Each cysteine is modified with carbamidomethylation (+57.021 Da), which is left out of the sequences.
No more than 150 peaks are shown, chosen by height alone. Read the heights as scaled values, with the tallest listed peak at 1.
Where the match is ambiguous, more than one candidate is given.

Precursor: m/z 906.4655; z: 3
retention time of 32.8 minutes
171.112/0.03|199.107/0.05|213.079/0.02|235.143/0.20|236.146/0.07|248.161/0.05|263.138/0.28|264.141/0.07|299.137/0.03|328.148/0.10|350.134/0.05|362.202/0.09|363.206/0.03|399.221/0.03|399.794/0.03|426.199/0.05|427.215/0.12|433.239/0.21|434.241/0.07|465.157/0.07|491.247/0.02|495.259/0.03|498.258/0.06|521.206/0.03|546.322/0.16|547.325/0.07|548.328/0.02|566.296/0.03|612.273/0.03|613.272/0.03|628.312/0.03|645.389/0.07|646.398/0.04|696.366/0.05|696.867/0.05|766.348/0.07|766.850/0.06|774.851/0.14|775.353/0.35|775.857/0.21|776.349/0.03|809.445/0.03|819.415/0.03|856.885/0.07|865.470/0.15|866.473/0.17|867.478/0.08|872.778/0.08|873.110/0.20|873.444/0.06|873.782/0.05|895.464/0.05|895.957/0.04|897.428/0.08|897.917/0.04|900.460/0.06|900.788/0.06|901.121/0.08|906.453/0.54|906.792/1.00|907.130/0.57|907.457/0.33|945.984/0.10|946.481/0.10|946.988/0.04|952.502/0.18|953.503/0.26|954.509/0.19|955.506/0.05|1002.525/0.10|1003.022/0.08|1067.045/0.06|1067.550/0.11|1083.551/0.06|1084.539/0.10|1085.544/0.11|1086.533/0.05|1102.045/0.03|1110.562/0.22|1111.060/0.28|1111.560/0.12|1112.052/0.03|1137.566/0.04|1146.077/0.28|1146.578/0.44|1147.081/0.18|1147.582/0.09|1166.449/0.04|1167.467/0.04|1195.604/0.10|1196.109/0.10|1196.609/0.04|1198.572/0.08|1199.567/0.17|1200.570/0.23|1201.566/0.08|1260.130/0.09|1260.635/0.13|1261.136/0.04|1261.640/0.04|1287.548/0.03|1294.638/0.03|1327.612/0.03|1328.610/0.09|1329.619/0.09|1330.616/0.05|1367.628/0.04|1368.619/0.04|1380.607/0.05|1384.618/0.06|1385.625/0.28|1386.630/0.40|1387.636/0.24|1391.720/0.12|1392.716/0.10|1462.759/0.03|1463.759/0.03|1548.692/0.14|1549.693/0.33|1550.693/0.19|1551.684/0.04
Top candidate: TPEVASELTAANAAPTKAQ[Deamidated]WIAGYQK (prob. 0.85)
PTMs: deamidation on Q19 | Molecular formula: C121H189N31O40 | Bonds covered: 14 of 25 | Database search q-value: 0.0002
Fragment matches:
a2: 171.112
b2: 199.107
b3: 328.148
a4: 399.221
b4: 427.215
y7^2: 433.239
y4: 495.259
b5: 498.258
y5: 566.296
y12^2: 696.366
y12^2 13C: 696.867
y7: 865.470
y25^3: 872.778
y25^3 13C: 873.110
y25^3 13C2: 873.444
y25^3 13C3: 873.782
y17^2: 895.464
prec-18^3: 900.460
prec-18^3 13C: 900.788
prec-18^3 13C2: 901.121
y18^2: 945.984
y18^2 13C: 946.481
y18^2 13C2: 946.988
y19^2: 1002.525
y19^2 13C: 1003.022
y20^2: 1067.045
b21-18^2: 1067.550
y21-17^2: 1102.045
y21^2: 1110.562
y21^2 13C: 1111.060
y21^2 13C2: 1111.560
y21^2 13C3: 1112.052
y22-17^2: 1137.566
y22^2: 1146.077
y22^2 13C: 1146.578
y22^2 13C2: 1147.081
y22^2 13C3: 1147.582
y23^2: 1195.604
y23^2 13C: 1196.109
y23^2 13C2: 1196.609
y24^2: 1260.130
y24^2 13C: 1260.635
y24^2 13C2: 1261.136
y24^2 13C3: 1261.640
y12: 1391.720
y12 13C: 1392.716
y13: 1462.759
y13 13C: 1463.759

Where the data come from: Taxonomy: Ferrimicrobium acidiphilum DSM 19497. Sample details: strain: DSM 19497; material: cells. The digestion used trypsin. These are HCD spectra acquired on Orbitrap Fusion.